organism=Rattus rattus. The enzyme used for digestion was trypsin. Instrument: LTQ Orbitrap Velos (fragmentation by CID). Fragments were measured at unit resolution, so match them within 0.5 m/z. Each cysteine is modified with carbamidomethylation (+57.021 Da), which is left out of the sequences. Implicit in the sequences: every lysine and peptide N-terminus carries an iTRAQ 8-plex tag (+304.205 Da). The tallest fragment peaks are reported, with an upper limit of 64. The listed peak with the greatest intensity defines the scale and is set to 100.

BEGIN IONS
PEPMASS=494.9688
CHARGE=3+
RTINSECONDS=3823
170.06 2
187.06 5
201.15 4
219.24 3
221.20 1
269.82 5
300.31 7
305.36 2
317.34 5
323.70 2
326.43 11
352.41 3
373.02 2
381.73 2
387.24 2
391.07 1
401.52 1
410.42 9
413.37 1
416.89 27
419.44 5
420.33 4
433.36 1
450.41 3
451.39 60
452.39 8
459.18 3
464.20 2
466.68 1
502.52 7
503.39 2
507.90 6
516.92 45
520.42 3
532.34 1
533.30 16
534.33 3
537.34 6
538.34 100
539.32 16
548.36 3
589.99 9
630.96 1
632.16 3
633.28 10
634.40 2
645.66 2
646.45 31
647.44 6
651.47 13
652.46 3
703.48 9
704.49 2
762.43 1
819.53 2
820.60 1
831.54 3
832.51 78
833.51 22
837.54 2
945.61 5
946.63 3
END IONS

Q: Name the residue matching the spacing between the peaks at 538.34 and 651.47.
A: The observed gap, 113.13, agrees with the residue mass of leucine or isoleucine (L/I), 113.08.

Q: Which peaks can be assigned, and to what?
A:
* 451.39 = y1 +K
* 538.34 = y2 +S
* 269.82 = y2^2
* 651.47 = y3 +L
* 326.43 = y3^2
* 837.54 = y5 +GE
* 419.44 = y5^2
* 533.30 = b2 +DL
* 646.45 = b3 +L
* 703.48 = b4 +G
* 352.41 = b4^2
* 832.51 = b5 +E
* 416.89 = b5^2
* 945.61 = b6 +L
* 516.92 = b7^2 +S
* 520.42 = y2-H2O
* 819.53 = y5-H2O
* 410.42 = y5-H2O^2
* 507.90 = b7-H2O^2
* 452.39 = y1 iso1
* 534.33 = b2 iso1
* 539.32 = y2 iso1
* 647.44 = b3 iso1
* 652.46 = y3 iso1
* 704.49 = b4 iso1
* 820.60 = y5-H2O iso1
* 833.51 = b5 iso1
* 946.63 = b6 iso1

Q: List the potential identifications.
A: DLLGELSK
Posterior probability: 0.99
Alternative assignments: -

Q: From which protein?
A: EMSY transcriptional repressor, BRCA2 interacting (Emsy, A0A8I6ATJ6, Rattus norvegicus), residues 47 to 54; the same sequence is also encoded elsewhere (other genes: 1).

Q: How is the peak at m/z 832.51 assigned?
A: m/z 832.51 is b5: the first 5 residues (DLLGE), charge 1+.

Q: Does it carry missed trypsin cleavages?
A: Count: 0.

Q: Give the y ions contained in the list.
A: y1, y2, y3 and y5.